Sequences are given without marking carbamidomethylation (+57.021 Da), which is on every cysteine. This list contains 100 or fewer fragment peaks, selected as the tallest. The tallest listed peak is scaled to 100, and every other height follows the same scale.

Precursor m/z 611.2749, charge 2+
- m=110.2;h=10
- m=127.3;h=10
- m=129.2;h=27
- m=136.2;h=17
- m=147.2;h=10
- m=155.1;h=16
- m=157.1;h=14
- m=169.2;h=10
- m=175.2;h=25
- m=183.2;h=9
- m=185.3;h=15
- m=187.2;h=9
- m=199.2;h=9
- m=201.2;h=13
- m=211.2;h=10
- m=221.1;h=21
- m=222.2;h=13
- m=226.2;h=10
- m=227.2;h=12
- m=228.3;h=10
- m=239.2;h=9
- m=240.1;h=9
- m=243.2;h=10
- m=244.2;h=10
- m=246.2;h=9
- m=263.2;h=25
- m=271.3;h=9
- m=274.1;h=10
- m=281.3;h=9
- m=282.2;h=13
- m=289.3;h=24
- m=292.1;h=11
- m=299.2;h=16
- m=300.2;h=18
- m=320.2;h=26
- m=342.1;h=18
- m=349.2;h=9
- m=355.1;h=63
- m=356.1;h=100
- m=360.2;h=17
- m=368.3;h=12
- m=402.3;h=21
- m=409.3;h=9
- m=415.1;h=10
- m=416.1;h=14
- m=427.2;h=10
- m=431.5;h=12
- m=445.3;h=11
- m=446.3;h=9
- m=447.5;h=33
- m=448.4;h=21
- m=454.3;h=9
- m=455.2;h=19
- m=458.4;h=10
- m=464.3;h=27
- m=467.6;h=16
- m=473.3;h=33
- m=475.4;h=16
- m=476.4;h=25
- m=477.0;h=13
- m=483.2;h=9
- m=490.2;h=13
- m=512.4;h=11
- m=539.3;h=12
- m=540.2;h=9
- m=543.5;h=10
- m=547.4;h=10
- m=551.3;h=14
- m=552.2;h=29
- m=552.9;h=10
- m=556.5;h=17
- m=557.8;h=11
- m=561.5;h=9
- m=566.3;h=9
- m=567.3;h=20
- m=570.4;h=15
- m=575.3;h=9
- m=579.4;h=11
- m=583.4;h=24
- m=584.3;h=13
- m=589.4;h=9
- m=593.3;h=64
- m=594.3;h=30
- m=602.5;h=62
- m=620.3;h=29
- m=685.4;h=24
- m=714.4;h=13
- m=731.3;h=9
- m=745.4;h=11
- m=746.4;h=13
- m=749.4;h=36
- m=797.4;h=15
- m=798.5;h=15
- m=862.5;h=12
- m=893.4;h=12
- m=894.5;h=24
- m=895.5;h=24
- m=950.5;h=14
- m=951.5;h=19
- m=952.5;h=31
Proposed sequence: EDDLEM(ox)AINR 90%
Elemental formula: C48H80N14O21S | Calculated monoisotopic mass: 1220.5343 Da | Error: +0.8 ppm | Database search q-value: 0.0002 | Observed mass: 1220.535 Da
What each peak is:
y(1)	175.2
y(2)	289.3
y(3)	402.3
y(4)	473.3
y(5)	620.3
y(6)	749.4
y(7)	862.5
b(3)	360.2
b(3)-H2O	342.1
b(4)-H2O	455.2
b(6)-H2O	731.3
precursor-H2O 2+	602.5

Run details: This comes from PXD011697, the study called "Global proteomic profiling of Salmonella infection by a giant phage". The sample was obtained from Salmonella phage SPN3US. Sample conditions: material: cells; medium: M9CA medium with glucose. Digestion protease: trypsin. Measurements were performed with Orbitrap Fusion Lumos as the instrument. Fragments were measured at unit resolution, so match them within 0.5 m/z.